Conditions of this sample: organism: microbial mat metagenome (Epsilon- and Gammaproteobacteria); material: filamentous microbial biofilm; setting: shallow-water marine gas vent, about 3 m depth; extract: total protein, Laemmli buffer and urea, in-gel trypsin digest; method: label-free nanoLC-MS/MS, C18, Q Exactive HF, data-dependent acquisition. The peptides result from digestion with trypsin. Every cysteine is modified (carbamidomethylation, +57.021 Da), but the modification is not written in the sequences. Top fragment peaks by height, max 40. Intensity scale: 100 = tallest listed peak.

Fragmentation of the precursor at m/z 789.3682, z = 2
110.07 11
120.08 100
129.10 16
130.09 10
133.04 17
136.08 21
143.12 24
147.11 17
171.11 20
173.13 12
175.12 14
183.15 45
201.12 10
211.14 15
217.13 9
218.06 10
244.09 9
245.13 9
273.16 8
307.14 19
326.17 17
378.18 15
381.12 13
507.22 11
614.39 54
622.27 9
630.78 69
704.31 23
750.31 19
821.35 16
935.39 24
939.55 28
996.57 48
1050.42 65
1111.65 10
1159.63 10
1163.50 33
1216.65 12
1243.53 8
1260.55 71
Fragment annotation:
- imm. F, 120.08
- y1-H2O, 129.10
- y1-NH3, 130.09
- imm. C(cam), 133.04
- a2, 143.12
- y1, 147.11
- b2, 171.11
- int. PI-CO, 183.15
- int. PI, 211.14
- int. FP-CO, 217.13
- int. NE, 244.09
- int. FP, 245.13
- y2, 307.14
- int. PID, 326.17
- y3, 378.18
- y4, 507.22
- y11-NH3 2+, 622.27
- y11 2+, 630.78
- y12 2+, 704.31
- y6, 750.31
- y7, 821.35
- y8, 935.39
- y9, 1050.42
- y10, 1163.50
- y11-NH3, 1243.53
- y11, 1260.55
Call: GIFPIDNANEEACK
Estimated probability: 99%
Also possible: none
Formula: C67H104N18O24S
Calculated monoisotopic mass: 1576.7192 Da
Precursor error: +1.7 ppm
Intensity explained: 73%
Bonds covered: 11 of 13